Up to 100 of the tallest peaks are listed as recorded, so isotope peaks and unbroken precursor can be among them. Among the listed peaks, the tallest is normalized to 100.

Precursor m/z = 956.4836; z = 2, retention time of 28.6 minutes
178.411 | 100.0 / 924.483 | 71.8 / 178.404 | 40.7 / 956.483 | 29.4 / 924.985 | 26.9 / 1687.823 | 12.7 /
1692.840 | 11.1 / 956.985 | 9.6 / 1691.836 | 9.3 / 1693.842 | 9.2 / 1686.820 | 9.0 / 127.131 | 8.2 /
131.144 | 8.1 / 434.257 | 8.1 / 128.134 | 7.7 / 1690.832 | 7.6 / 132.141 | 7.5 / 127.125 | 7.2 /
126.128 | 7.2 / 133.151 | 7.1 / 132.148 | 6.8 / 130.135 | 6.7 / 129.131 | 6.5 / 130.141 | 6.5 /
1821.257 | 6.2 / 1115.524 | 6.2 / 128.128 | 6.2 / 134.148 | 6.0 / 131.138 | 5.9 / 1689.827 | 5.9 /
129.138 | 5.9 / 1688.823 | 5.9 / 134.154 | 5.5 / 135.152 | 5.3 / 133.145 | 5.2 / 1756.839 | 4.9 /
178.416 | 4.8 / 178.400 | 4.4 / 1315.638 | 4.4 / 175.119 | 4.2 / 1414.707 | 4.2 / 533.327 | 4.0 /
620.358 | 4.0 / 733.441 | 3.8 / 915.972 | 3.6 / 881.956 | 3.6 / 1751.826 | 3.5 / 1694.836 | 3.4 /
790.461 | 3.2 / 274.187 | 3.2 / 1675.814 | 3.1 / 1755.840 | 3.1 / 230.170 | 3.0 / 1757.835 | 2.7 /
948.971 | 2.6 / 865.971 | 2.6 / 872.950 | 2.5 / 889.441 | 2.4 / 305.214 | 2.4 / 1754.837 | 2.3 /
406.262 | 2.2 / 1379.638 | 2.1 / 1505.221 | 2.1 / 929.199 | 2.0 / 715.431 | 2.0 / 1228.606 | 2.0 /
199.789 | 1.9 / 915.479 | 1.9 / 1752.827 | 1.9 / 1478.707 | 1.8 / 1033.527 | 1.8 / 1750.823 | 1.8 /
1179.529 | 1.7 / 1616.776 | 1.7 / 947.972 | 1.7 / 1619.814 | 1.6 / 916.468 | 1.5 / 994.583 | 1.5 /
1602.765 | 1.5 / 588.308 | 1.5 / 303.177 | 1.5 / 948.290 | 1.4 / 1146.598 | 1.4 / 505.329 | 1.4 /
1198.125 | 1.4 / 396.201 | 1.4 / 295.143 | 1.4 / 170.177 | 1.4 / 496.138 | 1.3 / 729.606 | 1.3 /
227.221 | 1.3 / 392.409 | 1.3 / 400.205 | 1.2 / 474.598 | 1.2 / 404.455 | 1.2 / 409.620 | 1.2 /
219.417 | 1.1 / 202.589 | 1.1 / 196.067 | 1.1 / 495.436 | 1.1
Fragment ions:
y1: 175.119
y2: 274.187
y5: 588.308
y10: 1179.529
y12: 1379.638
y13: 1478.707
b1: 434.257
b2: 533.327
b3: 620.358
b4: 733.441
b5: 790.461
y10-CH4SO: 1115.524
y11-CH4SO: 1228.606
y12-CH4SO: 1315.638
y13-CH4SO: 1414.707
b4-H2O: 715.431
b7-CH4SO: 1033.527
a1: 406.262
a2: 505.329
precursor-CH4SO 2+: 924.483
precursor-NH3 2+: 947.972
precursor 2+: 956.483
cleaved tag: 305.214
tag reporter: 126.128
tag reporter: 127.125
tag reporter: 127.131
tag reporter: 128.128
tag reporter: 128.134
tag reporter: 129.131
tag reporter: 129.138
tag reporter: 130.135
tag reporter: 130.141
tag reporter: 131.138
tag reporter: 131.144
tag reporter: 132.141
tag reporter: 132.148
tag reporter: 133.145
tag reporter: 133.151
tag reporter: 134.148
tag reporter: 134.154
tag reporter: 135.152
precursor-CH4SO 2+ M+1: 924.985
precursor 2+ M+1: 956.985
Top candidate: (+304.21)-EVSLGC(+57.02)M(+15.99)LNGQEVR (highly likely)
Calculated mass: 1910.9515 Da
Error: +0.6 ppm
Bonds covered: 8 of 13
From protein: Beta-2-syntrophin (SNTB2, Q13425)
Species: Homo sapiens

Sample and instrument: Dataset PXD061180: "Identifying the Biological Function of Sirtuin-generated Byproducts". The sample is from Homo sapiens. The sample: strain: HCT116; material: cell lysate; extract: soluble fraction after 48-58 °C heat gradient; multiplexed treatments: water control, O-acetyl-ADP-ribose, ADP-ribose, nicotinamide, NAD, AMP (1 mM each). The sample was digested using trypsin. Data were collected with HCD fragmentation on Orbitrap Fusion Lumos.